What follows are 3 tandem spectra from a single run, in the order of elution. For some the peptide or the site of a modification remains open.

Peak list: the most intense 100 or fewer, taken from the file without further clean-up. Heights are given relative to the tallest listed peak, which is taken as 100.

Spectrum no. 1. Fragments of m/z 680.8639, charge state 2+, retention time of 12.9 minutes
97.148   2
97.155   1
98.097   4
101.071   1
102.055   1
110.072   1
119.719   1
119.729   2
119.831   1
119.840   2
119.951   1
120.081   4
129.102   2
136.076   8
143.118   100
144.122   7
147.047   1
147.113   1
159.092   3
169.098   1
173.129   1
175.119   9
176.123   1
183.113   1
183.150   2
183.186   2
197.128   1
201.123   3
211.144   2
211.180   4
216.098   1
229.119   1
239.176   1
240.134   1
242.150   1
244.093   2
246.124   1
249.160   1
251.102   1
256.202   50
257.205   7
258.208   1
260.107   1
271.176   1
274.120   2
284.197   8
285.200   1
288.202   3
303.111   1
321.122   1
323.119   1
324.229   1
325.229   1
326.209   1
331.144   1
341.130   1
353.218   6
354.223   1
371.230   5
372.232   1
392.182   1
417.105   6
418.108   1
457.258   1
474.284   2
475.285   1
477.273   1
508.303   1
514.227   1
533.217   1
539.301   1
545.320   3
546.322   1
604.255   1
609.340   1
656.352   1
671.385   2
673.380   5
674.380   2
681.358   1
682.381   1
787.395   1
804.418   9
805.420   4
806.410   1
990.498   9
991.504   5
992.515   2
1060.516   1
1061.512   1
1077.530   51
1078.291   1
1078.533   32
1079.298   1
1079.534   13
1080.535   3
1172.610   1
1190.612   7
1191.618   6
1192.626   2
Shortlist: {"[+57.0215]-IISWMQAWIR": "very likely, 85%"}
Precursor error: +0.8 ppm
Cleavages seen: 9 of 9
Protein match: Myosin heavy chain isoform L (Mhc, A0A1B1NJ80)
Precursor neutral mass: 1359.713 Da
Explained peaks: Q immonium = 101.071 | a1 = 143.118 | a1 M+1 = 144.122 | W immonium = 159.092 | internal IS-CO = 173.129 | y1 = 175.119 | y1 M+1 = 176.123 | internal IS-H2O = 183.113 | internal IS = 201.123 | internal SW-CO = 246.124 | a2 = 256.202 | a2 M+1 = 257.205 | a2 M+2 = 258.208 | internal MQ = 260.107 | y2-NH3 = 271.176 | internal SW = 274.120 | b2 = 284.197 | b2 M+1 = 285.200 | y2 = 288.202 | internal MQA = 331.144 | b3-H2O = 353.218 | b3-H2O M+1 = 354.223 | b3 = 371.230 | b3 M+1 = 372.232 | y3-NH3 = 457.258 | y3 = 474.284 | y3 M+1 = 475.285 | internal SWMQ = 533.217 | b4-H2O = 539.301 | y4 = 545.320 | y4 M+1 = 546.322 | y5-NH3 = 656.352 | y5 = 673.380 | y5 M+1 = 674.380 | y6-NH3 = 787.395 | y6 = 804.418 | y6 M+1 = 805.420 | y7 = 990.498 | y7 M+1 = 991.504 | y7 M+2 = 992.515 | y8 = 1077.530 | y8 M+1 = 1078.533 | y8 M+2 = 1079.534 | y8 M+3 = 1080.535 | y9-H2O = 1172.610 | y9 = 1190.612 | y9 M+1 = 1191.618 | y9 M+2 = 1192.626

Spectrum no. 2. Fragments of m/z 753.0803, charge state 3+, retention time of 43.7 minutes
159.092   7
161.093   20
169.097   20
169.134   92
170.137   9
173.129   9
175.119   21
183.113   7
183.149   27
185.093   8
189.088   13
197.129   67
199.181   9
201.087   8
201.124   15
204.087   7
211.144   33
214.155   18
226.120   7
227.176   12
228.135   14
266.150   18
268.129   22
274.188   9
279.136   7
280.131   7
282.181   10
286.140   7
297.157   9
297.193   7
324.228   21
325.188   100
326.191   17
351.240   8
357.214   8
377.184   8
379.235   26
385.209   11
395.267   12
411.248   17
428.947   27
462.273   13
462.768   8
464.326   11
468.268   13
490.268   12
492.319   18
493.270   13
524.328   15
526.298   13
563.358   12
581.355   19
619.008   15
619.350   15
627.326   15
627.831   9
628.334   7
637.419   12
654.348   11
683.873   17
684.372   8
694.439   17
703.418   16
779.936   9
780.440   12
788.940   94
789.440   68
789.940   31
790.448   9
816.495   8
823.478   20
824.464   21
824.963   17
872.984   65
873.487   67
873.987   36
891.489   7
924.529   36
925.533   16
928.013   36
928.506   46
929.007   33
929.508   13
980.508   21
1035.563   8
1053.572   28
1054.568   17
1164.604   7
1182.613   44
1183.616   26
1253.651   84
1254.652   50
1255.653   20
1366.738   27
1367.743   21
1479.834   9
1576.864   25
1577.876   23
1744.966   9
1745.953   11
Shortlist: {"TSPVQPAPLIAEETEIIH[+57.0215]VR": "likely, 65%", "TSPVQPAPLIAEETE[+57.0215]IIHVR": "long shot, 5%"}
Precursor neutral mass: 2256.219 Da
Explained peaks (top candidate): a2 = 161.093 | internal PA = 169.097 | internal PV-CO = 169.134 | internal PV-CO M+1 = 170.137 | y1 = 175.119 | internal PL-CO = 183.149 | internal SP = 185.093 | b2 = 189.088 | internal PV = 197.129 | internal LI-CO = 199.181 | internal AE = 201.087 | internal PL = 211.144 | internal QP = 226.120 | internal LI = 227.176 | internal VQ = 228.135 | internal PAP = 266.150 | b3-H2O = 268.129 | y2 = 274.188 | internal APL = 282.181 | b3 = 286.140 | internal QPA = 297.157 | internal PLI = 324.228 | internal PVQ = 325.188 | internal PVQ M+1 = 326.191 | a4 = 357.214 | internal PAPL = 379.235 | b4 = 385.209 | internal APLI = 395.267 | y7++ = 462.768 | y3 = 468.268 | internal PAPLI = 492.319 | internal PAPLIA = 563.358 | y4 = 581.355 | y10++ = 627.326 | y10++ M+1 = 627.831 | y10++ M+2 = 628.334 | y11++ = 683.873 | y11++ M+1 = 684.372 | y5 = 694.439 | y13-H2O++ = 779.936 | y13-H2O++ M+1 = 780.440 | y13++ = 788.940 | y13++ M+1 = 789.440 | y13++ M+2 = 789.940 | y13++ M+3 = 790.448 | y6 = 823.478 | y14++ = 824.464 | y14++ M+1 = 824.963 | y15++ = 872.984 | y15++ M+1 = 873.487 | y15++ M+2 = 873.987 | b9 = 891.489 | y7 = 924.529 | y7 M+1 = 925.533 | y16-H2O++ = 928.013 | y16-NH3++ = 928.506 | y16-NH3++ M+1 = 929.007 | y16-NH3++ M+2 = 929.508 | y8-H2O = 1035.563 | y8 = 1053.572 | y8 M+1 = 1054.568 | y9-H2O = 1164.604 | y9 = 1182.613 | y9 M+1 = 1183.616 | y10 = 1253.651 | y10 M+1 = 1254.652 | y10 M+2 = 1255.653 | y11 = 1366.738 | y11 M+1 = 1367.743 | y12 = 1479.834 | y13 = 1576.864 | y13 M+1 = 1577.876 | y15 = 1744.966

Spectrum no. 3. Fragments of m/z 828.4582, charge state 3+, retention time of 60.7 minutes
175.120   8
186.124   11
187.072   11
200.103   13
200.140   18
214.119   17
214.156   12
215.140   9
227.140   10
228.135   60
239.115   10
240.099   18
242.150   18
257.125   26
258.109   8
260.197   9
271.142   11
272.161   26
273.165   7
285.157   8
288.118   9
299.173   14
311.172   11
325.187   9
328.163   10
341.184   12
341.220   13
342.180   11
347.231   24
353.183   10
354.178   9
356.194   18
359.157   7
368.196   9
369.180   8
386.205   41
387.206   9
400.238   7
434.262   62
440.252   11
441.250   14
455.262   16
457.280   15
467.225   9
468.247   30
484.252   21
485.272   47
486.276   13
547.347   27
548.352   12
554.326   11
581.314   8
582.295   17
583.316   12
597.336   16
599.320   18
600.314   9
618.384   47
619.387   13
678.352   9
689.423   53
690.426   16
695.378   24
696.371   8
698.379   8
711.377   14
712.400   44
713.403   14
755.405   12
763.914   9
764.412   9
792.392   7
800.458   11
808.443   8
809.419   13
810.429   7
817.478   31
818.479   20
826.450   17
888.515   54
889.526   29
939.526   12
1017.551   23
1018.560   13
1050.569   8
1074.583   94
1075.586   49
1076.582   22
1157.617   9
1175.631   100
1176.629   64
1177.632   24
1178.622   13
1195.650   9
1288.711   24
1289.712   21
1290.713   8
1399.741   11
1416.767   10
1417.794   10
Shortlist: {"SALNVNIGGLQQLTGEAQAALSSIK": "near certain, 99%"}
Precursor error: +5.5 ppm
Cleavages seen: 20 of 24
Protein match: Vitellogenin B (A0A4Y5R7W2)
Precursor neutral mass: 2482.353 Da
Explained peaks: internal NV-CO = 186.124 | internal GE = 187.072 | internal AQ = 200.103 | internal LN-CO = 200.140 | internal NV = 214.119 | internal LQ-CO = 214.156 | internal LT = 215.140 | internal LN = 228.135 | internal GEA-H2O = 240.099 | internal LQ = 242.150 | internal QQ = 257.125 | internal GEA = 258.109 | y2 = 260.197 | internal AQA = 271.142 | b3 = 272.161 | b3 M+1 = 273.165 | internal NIG = 285.157 | internal TGE = 288.118 | internal ALN = 299.173 | internal NVN = 328.163 | internal IGGL = 341.220 | internal NIGG = 342.180 | y3 = 347.231 | internal GGLQ = 356.194 | internal TGEA = 359.157 | b4-H2O = 368.196 | b4-NH3 = 369.180 | b4 = 386.205 | b4 M+1 = 387.206 | y8-H2O++ = 400.238 | y4 = 434.262 | internal LNVN = 441.250 | a5 = 457.280 | b5-NH3 = 468.247 | b5 = 485.272 | b5 M+1 = 486.276 | y5 = 547.347 | y5 M+1 = 548.352 | b6-H2O = 581.314 | b6-NH3 = 582.295 | b6 = 599.320 | y6 = 618.384 | y6 M+1 = 619.387 | y7 = 689.423 | y7 M+1 = 690.426 | b7-NH3 = 695.378 | b7 = 712.400 | b7 M+1 = 713.403 | y15-H2O++ = 763.914 | y15-H2O++ M+1 = 764.412 | y8-NH3 = 800.458 | b9-H2O = 808.443 | b9-NH3 = 809.419 | b9-NH3 M+1 = 810.429 | y8 = 817.478 | y8 M+1 = 818.479 | b9 = 826.450 | y9 = 888.515 | y9 M+1 = 889.526 | b10 = 939.526 | y10 = 1017.551 | y10 M+1 = 1018.560 | b11-NH3 = 1050.569 | y11 = 1074.583 | y11 M+1 = 1075.586 | y11 M+2 = 1076.582 | y12-H2O = 1157.617 | y12 = 1175.631 | y12 M+1 = 1176.629 | y12 M+2 = 1177.632 | b12 = 1195.650 | y13 = 1288.711 | y13 M+1 = 1289.712 | y13 M+2 = 1290.713 | y14-NH3 = 1399.741 | y14 = 1416.767

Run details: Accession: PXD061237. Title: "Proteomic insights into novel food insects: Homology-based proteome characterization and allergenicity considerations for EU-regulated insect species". Six edible insect species were profiled by nanoflow LC-MS/MS to build homology-based protein databases and detect allergens. The design compares species rather than treatments. Dried whole insects milled to powder; heterogeneous phase digestion with trypsin after TCEP reduction and IAA alkylation; nano-HPLC C18 (short 12 min or long 92 min gradient), Q Exactive DDA top 10. Sample details: material: dried whole insect powder. The enzyme used for digestion was trypsin. Data acquired on Q Exactive HF.